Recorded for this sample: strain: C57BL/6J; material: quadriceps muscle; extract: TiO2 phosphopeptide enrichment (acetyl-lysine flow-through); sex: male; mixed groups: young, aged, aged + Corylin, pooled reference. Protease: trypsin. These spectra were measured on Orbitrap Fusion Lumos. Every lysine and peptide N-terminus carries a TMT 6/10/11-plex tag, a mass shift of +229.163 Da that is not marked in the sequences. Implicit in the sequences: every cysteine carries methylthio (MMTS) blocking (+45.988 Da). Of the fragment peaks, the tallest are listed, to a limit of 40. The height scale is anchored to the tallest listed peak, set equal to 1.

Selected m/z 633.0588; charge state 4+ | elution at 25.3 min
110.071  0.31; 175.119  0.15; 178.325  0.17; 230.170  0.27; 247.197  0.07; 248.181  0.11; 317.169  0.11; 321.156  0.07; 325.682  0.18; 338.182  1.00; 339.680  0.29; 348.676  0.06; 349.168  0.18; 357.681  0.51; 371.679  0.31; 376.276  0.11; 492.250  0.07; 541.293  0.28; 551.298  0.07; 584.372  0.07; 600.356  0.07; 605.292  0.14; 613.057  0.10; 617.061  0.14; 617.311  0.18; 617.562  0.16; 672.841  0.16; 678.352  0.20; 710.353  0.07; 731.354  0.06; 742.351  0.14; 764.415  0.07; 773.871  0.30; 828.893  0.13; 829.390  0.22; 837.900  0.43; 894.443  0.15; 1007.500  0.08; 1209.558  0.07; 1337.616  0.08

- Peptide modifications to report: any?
  Yes, as follows: oxidation on M2.

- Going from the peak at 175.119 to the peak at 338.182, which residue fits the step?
  Gap of 163.063 observed, consistent with residue mass 163.063 for tyrosine (Y).

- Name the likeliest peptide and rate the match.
  NM(+15.99)NHIQSDNEYKQDYR
Confidence in the match: almost certain, 99%

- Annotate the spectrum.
  338.182 y_2
837.900 y_11²⁺
371.679 b_4²⁺
110.071 imm(H)
773.871 y_10²⁺
541.293 b_3-CH4SO
230.170 whole tag
829.390 y_11-NH3²⁺
678.352 b_4-CH4SO
617.311 prec-CH4SO⁴⁺ iso1
617.562 prec-CH4SO⁴⁺ iso2
672.841 y_8²⁺
175.119 y_1
894.443 y_12²⁺
742.351 b_4
617.061 prec-CH4SO⁴⁺
605.292 b_3
828.893 y_11-H2O²⁺
551.298 y_6²⁺
764.415 internal NEYK
492.250 b_6²⁺
321.156 y_2-NH3
731.354 b_14³⁺

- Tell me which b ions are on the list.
  b3, b4, b6 and b14.

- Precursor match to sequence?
  The computed m/z is 633.0603; the error is therefore -2.3 ppm.

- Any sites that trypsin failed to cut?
  Cleavage was missed after K12, for a total of 1.